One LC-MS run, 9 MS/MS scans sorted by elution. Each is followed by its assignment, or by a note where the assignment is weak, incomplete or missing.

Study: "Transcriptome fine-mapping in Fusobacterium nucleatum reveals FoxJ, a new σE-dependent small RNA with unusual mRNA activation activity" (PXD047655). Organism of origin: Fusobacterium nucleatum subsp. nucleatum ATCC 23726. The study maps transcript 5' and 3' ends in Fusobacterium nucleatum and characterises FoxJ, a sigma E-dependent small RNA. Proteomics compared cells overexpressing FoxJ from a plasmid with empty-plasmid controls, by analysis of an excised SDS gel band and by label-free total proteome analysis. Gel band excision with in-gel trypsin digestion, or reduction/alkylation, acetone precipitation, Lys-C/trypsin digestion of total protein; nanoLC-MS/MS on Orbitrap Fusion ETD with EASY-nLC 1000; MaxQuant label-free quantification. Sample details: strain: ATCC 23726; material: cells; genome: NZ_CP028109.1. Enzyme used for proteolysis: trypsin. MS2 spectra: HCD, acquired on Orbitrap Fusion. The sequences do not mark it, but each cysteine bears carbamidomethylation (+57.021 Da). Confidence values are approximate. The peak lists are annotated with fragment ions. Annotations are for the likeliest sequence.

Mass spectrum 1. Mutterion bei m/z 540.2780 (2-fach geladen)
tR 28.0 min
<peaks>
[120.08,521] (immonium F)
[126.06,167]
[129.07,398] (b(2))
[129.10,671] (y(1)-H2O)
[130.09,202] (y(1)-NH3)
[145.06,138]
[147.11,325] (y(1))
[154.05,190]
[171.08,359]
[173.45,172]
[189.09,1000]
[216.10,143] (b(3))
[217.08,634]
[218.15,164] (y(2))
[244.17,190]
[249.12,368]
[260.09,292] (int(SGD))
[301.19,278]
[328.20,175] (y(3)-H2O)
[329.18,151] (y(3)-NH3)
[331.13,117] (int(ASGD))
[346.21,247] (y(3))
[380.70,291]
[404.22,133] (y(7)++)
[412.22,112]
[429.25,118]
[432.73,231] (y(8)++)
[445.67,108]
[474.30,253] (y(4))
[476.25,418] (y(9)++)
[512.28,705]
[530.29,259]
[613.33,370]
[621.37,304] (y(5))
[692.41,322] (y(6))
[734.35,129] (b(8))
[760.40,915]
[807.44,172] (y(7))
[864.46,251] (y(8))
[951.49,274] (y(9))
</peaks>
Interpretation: GASGDAFKQAK, near certain, 99%
Molecular formula: C46H74N14O16; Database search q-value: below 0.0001

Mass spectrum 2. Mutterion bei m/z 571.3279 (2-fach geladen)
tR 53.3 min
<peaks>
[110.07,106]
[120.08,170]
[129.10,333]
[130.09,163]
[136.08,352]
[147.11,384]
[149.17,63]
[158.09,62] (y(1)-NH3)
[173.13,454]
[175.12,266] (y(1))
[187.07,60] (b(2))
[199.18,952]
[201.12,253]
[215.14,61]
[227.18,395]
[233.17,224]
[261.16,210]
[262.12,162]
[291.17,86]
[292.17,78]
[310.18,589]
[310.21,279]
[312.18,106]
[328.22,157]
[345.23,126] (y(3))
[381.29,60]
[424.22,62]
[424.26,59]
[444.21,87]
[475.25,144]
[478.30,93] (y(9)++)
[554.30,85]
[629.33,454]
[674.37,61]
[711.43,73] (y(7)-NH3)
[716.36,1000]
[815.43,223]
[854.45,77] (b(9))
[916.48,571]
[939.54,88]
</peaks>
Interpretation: GENLRGGLGLR, toss-up, 45% or GENIRGGLGLR, toss-up, 45%
The I/L forms fit the peaks equally well.
Likely also present: LITVSGPPSSGK (2+, m/z 571.83): 147.11: y(1), 227.18: b(2), 291.17: y(3), 328.22: b(3), 475.25: y(5), 629.33: y(7), 716.36: y(8), 815.43: y(9), 916.48: y(10)

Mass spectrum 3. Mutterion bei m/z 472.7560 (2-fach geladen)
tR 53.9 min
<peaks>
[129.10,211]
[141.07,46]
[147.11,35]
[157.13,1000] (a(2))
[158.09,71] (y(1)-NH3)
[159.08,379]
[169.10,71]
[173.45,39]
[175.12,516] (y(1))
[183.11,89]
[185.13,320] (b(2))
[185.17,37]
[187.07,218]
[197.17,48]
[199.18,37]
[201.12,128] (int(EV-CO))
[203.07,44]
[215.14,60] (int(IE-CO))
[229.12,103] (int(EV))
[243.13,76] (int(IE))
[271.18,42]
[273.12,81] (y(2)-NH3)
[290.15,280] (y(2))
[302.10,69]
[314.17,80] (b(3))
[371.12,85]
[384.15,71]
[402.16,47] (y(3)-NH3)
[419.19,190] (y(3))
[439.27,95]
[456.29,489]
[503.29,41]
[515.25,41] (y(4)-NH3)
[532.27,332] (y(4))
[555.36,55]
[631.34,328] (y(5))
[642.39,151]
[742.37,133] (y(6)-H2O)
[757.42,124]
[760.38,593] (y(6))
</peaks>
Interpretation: AIEVIEDR, near certain, 99%
Molecular formula: C40H69N11O15; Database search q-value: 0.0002
Likely also present: DADSVPALR (2+, m/z 472.25): 187.07: b(2), 302.10: b(3), 456.29: y(4), 555.36: y(5), 642.39: y(6), 757.42: y(7)

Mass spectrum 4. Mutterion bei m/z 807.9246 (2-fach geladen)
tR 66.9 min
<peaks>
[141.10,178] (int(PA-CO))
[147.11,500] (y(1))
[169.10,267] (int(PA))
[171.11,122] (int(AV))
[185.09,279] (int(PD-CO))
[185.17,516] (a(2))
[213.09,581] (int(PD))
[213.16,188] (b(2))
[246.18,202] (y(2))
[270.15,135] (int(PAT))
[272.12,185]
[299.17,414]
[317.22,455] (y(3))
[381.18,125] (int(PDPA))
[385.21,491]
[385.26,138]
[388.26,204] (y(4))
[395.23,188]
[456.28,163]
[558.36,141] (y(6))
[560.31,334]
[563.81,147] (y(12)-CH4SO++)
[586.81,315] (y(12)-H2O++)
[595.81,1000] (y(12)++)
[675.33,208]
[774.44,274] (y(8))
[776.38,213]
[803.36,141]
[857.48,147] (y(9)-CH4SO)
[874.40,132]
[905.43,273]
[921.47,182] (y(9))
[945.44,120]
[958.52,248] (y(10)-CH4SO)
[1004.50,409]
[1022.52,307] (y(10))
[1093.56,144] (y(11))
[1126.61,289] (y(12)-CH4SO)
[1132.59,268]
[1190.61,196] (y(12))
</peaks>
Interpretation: IVPDPATM[Oxidation]TDAVAAVK, near certain, 99%
Molecular formula: C70H119N17O24S; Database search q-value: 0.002

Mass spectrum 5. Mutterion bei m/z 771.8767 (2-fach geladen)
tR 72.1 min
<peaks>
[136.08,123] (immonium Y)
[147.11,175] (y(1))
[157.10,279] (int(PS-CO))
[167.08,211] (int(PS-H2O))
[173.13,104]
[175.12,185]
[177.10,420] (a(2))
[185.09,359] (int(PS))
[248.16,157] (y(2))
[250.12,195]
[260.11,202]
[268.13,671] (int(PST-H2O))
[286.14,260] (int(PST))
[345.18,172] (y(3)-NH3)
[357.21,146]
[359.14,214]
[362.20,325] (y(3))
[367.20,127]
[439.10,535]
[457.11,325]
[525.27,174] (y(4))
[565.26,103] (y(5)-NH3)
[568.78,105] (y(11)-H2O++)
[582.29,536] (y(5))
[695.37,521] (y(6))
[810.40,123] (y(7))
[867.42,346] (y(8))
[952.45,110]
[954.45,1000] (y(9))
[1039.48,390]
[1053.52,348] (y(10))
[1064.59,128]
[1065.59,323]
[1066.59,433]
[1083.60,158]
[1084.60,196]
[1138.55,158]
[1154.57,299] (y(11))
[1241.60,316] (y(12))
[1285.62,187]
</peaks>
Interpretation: GFPSTVSGDIGYNTK, near certain, 99%
Molecular formula: C68H103N17O24; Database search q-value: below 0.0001
Likely also present: VCFVSYNSNEGIR (2+, m/z 772.86): 175.12: y(1), 260.11: b(2), 952.45: y(8), 1039.48: y(9), 1138.55: y(10), 1285.62: y(11)

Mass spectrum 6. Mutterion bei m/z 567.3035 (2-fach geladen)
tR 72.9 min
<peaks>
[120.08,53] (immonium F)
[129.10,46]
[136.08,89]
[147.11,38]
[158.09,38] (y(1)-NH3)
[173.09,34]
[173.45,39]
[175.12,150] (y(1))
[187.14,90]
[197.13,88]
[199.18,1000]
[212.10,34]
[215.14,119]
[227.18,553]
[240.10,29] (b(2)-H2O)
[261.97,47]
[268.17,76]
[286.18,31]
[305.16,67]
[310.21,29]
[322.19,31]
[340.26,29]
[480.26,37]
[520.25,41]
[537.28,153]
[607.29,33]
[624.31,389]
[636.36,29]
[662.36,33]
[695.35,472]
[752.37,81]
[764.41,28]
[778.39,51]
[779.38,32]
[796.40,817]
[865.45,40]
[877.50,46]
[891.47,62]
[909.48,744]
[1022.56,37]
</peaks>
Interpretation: QELQEFIAR, toss-up, 55%

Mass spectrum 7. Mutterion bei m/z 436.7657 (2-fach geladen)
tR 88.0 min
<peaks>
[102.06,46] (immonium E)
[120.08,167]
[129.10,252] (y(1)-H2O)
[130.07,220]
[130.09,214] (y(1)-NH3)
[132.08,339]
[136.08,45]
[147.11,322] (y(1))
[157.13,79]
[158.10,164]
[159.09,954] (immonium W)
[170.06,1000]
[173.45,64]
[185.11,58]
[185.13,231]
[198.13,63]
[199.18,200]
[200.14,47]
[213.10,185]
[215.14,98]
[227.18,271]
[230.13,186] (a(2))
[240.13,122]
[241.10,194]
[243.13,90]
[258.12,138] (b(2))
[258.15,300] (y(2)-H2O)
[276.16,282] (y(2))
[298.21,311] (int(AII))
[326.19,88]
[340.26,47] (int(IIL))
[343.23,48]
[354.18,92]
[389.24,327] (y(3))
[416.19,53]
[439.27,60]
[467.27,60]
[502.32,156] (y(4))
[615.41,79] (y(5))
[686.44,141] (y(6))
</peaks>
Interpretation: WAIILEK, near certain, 99%
Molecular formula: C43H69N9O10; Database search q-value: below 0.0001

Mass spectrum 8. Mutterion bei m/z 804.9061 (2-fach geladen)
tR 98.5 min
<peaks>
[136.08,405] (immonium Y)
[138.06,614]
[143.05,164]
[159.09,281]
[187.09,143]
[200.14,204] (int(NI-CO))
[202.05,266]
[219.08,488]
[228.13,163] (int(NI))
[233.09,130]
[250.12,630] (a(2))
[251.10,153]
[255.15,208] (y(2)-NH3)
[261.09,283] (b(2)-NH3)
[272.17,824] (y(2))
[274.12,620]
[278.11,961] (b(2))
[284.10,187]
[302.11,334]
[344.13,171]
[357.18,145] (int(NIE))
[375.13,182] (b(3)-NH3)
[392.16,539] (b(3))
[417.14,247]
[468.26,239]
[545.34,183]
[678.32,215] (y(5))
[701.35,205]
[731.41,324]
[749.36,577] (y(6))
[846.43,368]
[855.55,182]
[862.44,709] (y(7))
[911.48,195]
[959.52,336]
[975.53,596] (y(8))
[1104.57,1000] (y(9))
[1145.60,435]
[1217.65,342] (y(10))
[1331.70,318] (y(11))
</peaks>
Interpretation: NYNIEILANYEPR, near certain, 99%
Molecular formula: C72H109N19O23; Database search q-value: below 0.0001
Likely also present: DWDYNSGTNNVWLDADELRK (3+, m/z 804.37): 302.11: b(2), 417.14: b(3), 545.34: y(4), 731.41: y(6), 846.43: y(7), 959.52: y(8), 1145.60: y(9)

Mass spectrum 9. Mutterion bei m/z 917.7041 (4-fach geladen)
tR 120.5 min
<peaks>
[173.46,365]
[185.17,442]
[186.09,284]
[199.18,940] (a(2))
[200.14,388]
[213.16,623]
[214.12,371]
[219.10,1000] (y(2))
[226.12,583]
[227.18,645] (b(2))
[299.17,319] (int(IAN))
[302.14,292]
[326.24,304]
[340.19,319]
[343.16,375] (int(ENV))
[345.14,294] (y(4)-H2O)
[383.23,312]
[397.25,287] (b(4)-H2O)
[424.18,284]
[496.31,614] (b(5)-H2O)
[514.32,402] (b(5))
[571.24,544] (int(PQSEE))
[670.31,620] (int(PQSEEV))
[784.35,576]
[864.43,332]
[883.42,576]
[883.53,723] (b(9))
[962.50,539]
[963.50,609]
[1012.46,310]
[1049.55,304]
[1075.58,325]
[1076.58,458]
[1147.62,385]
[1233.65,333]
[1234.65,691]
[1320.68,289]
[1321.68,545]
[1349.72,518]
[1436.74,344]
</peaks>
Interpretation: LITSVIANAIVEGNQGIENVEPQSEEVNVEEGSAE, toss-up, 60%